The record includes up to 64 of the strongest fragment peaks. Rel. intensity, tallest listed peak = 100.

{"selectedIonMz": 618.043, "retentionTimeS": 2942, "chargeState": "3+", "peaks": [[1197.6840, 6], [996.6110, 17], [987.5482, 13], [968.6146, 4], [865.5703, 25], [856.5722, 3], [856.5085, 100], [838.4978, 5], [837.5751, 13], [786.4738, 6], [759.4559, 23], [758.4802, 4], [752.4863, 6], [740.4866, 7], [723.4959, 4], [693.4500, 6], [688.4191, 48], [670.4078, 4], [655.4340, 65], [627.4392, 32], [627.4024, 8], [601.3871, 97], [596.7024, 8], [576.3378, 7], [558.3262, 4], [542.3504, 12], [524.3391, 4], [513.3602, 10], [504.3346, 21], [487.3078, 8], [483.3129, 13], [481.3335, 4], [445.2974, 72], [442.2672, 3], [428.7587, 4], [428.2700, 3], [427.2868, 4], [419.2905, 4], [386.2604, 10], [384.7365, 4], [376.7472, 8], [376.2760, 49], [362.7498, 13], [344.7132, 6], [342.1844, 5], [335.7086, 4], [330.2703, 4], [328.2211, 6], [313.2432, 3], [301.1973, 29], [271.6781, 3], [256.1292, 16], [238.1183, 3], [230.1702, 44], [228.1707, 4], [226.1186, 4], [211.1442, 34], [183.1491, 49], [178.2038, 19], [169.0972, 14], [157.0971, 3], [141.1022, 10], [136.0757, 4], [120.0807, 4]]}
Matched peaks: y1 +K[TMT6plex] = 376.28 | y2 +Q = 504.33 | y3 +P = 601.39 | y3^2 = 301.20 | y4 +S = 688.42 | y4^2 = 344.71 | y5 +A = 759.46 | y6 +P = 856.51 | y6^2 = 428.76 | y7 +M = 987.55 | y9 +PI = 1197.68 | b2 +SK[TMT6plex] = 445.30 | b3 +P = 542.35 | b3^2 = 271.68 | b4 +I = 655.43 | b4^2 = 328.22 | b5 +P = 752.49 | b5^2 = 376.75 | b6 +I = 865.57 | b7 +M = 996.61 | y2-NH3 = 487.31 | y4-H2O = 670.41 | y4-H2O^2 = 335.71 | y6-H2O = 838.50 | b2-H2O = 427.29 | b2-NH3 = 428.27 | b3-H2O = 524.34 | a4 = 627.44 | a6 = 837.58 | a7 = 968.61 | int(PA-CO) = 141.10 | int(PA) = 169.10 | int(PI-CO) = 183.15 | int(PI) = 211.14 | int(PQ) = 226.12 | int(PAS-H2O) = 238.12 | int(PAS) = 256.13 | int(PIM) = 342.18 | whole tag = 230.17
First choice: SK[TMT6plex]PIPIMPASPQK[TMT6plex]
Estimated probability: 99%
Formula: C79[13C]8H148N18[15N]2O21S
Calculated mass: 1851.1058 Da
Intensity explained: 84%
Bonds covered: 11 of 12
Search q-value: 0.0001
Source protein: Dynamin-1-like protein (Dnm1l, Q8K1M6)
Order not fixed by the main ion series: S1-K2

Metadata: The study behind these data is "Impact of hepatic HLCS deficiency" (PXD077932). The sample under study is from Mus musculus. Proteins were subjected to digestion with trypsin. Tandem mass spectra were obtained on Orbitrap Fusion Lumos by means of HCD fragmentation.